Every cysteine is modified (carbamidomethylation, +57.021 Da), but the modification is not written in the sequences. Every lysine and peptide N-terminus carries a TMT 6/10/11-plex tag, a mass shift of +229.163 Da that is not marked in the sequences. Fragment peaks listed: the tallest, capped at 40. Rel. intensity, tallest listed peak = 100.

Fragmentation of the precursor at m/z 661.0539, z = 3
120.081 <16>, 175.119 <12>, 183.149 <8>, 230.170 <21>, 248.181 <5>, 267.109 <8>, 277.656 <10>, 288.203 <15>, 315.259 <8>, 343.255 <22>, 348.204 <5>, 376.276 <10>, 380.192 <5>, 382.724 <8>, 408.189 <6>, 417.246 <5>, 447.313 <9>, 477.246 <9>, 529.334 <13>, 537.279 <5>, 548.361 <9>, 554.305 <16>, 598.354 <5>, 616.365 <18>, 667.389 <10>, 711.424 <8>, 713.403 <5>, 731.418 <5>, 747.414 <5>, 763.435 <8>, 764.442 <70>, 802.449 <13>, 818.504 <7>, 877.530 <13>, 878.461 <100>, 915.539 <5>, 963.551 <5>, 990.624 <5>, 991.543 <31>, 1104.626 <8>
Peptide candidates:
- IWSFDLLLPLHELR (99%)
Modified residues: only the fixed ones
Molecular formula: C93[13C]4H150N21[15N]O22
Theoretical neutral mass: 1980.1400 Da
Matched intensity: 83%
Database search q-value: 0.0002
Protein's organism: Homo sapiens
Measured neutral mass: 1980.140 Da
Order taken from the database: none
Peak assignments: 878.461 [b5]; 764.442 [y6]; 991.543 [b6]; 343.255 [b1]; 230.170 [whole tag]; 616.365 [b3]; 120.081 [F immonium]; 554.305 [y4]; 288.203 [y2]; 529.334 [b2]; 877.530 [y7]; 175.119 [y1]; 277.656 [y4 2+]; 667.389 [y5]; 477.246 [PLHE internal]; 382.724 [y6 2+]; 1104.626 [b7]; 267.109 [HE internal]; 315.259 [a1]; 763.435 [b4]; 348.204 [PLH internal]; 417.246 [y3]; 747.414 [y6-NH3]; 598.354 [b3-H2O]; 963.551 [a6]; 537.279 [y4-NH3]; 380.192 [LHE internal]

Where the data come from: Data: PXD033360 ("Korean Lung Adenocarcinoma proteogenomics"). The biological source of the sample is Homo sapiens. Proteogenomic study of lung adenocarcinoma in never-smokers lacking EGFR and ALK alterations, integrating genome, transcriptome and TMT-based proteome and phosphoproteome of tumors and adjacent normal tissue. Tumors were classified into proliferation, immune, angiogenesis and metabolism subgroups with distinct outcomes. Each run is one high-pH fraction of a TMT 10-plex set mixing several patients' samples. The sample: material: lung tissue; clinical group: never-smoker lung adenocarcinoma without EGFR or ALK alteration; extract: tryptic peptides, high-pH reversed-phase fraction, global proteome; fraction: 4. Proteolysis: trypsin. Which instrument and fragmentation? Q Exactive and HCD.